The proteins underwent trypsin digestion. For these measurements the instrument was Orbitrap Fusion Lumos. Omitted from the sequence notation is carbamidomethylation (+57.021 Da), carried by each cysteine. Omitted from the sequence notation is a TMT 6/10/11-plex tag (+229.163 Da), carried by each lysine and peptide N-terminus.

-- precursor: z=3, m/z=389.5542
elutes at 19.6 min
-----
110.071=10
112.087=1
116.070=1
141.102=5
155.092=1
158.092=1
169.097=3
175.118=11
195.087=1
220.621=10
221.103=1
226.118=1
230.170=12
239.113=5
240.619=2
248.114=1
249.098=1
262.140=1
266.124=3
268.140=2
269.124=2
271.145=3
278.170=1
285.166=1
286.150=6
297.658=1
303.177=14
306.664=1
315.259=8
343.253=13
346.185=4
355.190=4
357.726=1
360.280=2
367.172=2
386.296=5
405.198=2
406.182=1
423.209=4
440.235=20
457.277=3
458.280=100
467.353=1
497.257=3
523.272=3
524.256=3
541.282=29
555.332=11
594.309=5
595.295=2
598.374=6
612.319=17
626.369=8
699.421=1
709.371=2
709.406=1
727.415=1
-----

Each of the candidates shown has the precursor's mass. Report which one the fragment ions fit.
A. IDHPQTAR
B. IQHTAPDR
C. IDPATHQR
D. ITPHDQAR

C.

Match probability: 99%
Labelled peaks: 175.118 (y_1 +R) | 303.177 (y_2 +Q) | 440.235 (y_3 +H) | 220.621 (y_3^2) | 541.282 (y_4 +T) | 271.145 (y_4^2) | 612.319 (y_5 +A) | 306.664 (y_5^2) | 709.371 (y_6 +P) | 355.190 (y_6^2) | 343.253 (b_1 +I) | 458.280 (b_2 +D) | 555.332 (b_3 +P) | 626.369 (b_4 +A) | 727.415 (b_5 +T) | 158.092 (y_1-NH3) | 285.166 (y_2-H2O) | 286.150 (y_2-NH3) | 423.209 (y_3-NH3) | 523.272 (y_4-H2O) | 524.256 (y_4-NH3) | 262.140 (y_4-H2O^2) | 594.309 (y_5-H2O) | 595.295 (y_5-NH3) | 297.658 (y_5-H2O^2) | 346.185 (y_6-H2O^2) | 709.406 (b_5-H2O) | 315.259 (a_1) | 598.374 (a_4) | 699.421 (a_5) | 141.102 (internal PA-CO) | 169.097 (internal PA) | 221.103 (internal TH-H2O) | 239.113 (internal TH) | 266.124 (internal HQ) | 367.172 (internal THQ) | 110.071 (immonium H) | 112.087 (immonium R-NH3) | 230.170 (tag ion)